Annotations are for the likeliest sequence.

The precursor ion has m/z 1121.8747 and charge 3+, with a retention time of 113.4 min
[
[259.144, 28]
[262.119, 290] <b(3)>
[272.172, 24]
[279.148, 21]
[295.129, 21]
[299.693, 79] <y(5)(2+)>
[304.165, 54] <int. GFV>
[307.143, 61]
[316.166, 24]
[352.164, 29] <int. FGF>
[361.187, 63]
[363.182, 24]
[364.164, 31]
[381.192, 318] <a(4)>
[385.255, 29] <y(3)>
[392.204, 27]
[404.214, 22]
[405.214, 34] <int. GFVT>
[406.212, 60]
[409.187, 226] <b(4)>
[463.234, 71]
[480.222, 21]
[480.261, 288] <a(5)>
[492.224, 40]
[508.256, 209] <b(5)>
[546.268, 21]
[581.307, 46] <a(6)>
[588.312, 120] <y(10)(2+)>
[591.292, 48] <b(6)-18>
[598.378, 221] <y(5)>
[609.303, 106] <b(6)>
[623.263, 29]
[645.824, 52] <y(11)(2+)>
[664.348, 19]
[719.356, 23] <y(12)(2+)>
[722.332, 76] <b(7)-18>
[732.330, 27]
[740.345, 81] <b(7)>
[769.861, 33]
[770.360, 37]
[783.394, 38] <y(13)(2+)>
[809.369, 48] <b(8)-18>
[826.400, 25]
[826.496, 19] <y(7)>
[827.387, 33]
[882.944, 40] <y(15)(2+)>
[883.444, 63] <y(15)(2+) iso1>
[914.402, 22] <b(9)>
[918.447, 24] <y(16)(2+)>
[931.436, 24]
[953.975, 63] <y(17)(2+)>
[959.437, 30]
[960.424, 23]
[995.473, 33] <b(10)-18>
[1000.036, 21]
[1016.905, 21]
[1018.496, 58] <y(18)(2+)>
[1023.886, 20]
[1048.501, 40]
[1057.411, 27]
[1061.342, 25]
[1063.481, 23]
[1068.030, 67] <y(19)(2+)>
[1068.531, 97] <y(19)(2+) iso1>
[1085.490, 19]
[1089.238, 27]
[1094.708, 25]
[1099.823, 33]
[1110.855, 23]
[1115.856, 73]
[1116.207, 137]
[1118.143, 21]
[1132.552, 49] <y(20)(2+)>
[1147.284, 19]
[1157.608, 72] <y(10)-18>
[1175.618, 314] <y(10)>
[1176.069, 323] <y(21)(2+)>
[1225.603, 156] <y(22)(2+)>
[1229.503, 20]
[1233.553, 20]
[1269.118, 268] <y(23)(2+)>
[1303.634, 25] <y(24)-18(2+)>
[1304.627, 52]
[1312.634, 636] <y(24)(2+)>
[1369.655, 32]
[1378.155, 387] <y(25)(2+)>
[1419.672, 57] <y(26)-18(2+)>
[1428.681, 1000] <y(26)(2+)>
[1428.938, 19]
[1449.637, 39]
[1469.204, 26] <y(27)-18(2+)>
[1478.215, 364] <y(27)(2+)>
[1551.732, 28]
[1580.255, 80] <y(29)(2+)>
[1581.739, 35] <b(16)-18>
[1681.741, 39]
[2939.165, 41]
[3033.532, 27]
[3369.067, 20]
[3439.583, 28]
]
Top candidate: GFGFVTMSSVSEVEAAAQQFN(deam)GYELDGRPLR (secure, 99%)
Formula: C148H223N39O49S | Error: +4.3 ppm | Matched intensity: 79% | Cleavages seen: 22 of 30 | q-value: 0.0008

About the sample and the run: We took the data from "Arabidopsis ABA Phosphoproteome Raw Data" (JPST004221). Origin (species): Arabidopsis thaliana. Conditions of this sample: strain: Col-0; genotype: wild type; material: shoot; treatment: abscisic acid (ABA); dose: 50 µM; time: 90 min; extract: phosphopeptide enrichment (HAMMOC). Enzyme used for proteolysis: trypsin. Instrument: Q Exactive (fragmentation by HCD).